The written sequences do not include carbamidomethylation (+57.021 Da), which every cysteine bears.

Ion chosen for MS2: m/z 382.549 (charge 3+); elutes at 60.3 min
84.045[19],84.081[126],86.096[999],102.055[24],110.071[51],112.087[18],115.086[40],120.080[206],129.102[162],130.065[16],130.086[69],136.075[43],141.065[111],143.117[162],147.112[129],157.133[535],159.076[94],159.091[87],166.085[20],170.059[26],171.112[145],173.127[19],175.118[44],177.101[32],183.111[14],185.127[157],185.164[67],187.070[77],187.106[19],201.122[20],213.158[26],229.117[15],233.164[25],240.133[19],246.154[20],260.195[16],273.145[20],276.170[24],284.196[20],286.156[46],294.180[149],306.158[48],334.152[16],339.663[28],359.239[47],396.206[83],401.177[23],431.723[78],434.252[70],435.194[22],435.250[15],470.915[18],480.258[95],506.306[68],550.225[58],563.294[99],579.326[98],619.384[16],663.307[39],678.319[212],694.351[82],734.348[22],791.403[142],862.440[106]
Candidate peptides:
- ALVALDEMRK (prob. 99%)
Modifications: none | Calculated mass: 1144.6274 Da | Explained intensity: 65% | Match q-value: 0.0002 | Neutral mass: 1144.625 Da | Order not fixed by the main ion series: A1-L2, M8-R9
Matched peaks: y1 +K = 147.112, y3 +MR = 434.252, y4 +E = 563.294, y5 +D = 678.319, y5++ = 339.663, y6 +L = 791.403, y6++ = 396.206, y7 +A = 862.440, y7++ = 431.723, b2 +AL = 185.127, b3 +V = 284.196, y1-H2O = 129.102, y1-NH3 = 130.086, y4-H2O++ = 273.145, a2 = 157.133, int(VA-CO) = 143.117, int(VA) = 171.112, int(LV-CO) = 185.164, int(LD-CO) = 201.122, int(LV) = 213.158, int(LD) = 229.117, imm(E-H2O) = 84.045, imm(K-NH3) = 84.081, imm(L/I) = 86.096, imm(E) = 102.055, imm(R-NH3) = 112.087

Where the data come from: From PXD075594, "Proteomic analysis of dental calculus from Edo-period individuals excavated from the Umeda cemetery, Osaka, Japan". Digestion: trypsin. The mass spectrometer used was Q Exactive Plus, with HCD as the fragmentation method.